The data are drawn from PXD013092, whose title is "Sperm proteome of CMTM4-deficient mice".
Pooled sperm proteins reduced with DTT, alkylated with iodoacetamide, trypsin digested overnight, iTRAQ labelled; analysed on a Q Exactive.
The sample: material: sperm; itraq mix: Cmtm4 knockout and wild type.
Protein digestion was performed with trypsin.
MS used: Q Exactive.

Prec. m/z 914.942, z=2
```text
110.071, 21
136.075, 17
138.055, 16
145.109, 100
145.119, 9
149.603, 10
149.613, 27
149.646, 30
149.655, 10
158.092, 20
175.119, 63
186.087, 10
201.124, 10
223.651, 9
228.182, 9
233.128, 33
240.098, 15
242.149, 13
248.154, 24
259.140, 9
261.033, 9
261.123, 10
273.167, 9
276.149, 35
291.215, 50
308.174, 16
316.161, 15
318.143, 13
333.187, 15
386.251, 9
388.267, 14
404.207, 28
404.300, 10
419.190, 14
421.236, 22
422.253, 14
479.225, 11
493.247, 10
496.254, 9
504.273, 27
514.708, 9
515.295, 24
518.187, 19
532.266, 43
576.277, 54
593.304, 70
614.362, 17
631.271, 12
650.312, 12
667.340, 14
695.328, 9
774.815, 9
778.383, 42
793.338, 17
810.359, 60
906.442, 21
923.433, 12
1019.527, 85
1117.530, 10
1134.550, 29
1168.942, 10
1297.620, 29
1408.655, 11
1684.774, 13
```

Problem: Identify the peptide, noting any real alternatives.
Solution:
  [iTRAQ4plex]-MQQYDLQGQPYGTR (secure, 99%)

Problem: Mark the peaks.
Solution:
136.08	imm. Y
145.11	intact tag
158.09	y1-NH3
175.12	y1
186.09	internal QG
233.13	internal PY-CO
242.15	internal LQ
248.15	a1
259.14	y2-NH3
261.12	internal PY
276.15	b1
316.16	y3-NH3
318.14	internal PYG
333.19	y3
404.21	b2
419.19	internal PYGT
479.23	y4-NH3
496.25	y4
504.27	a3
532.27	b3
576.28	y5-NH3
593.30	y5
695.33	b4
778.38	y7
793.34	b5-NH3
810.36	b5
906.44	y8
923.43	b6
1019.53	y9
1117.53	y10-NH3
1134.55	y10
1297.62	y11
1408.66	y12-NH3

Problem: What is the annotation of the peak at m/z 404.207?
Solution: m/z 404.207 = b2; the first 2 residues (MQ), charge 1+.

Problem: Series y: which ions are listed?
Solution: y1, y3, y4, y5, y7, y8, y9, y10 and y11.

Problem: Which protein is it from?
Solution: BOS complex subunit NCLN (Ncln, Q8VCM8), residues 51 to 64.

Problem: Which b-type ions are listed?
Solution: b1, b2, b3, b4, b5 and b6.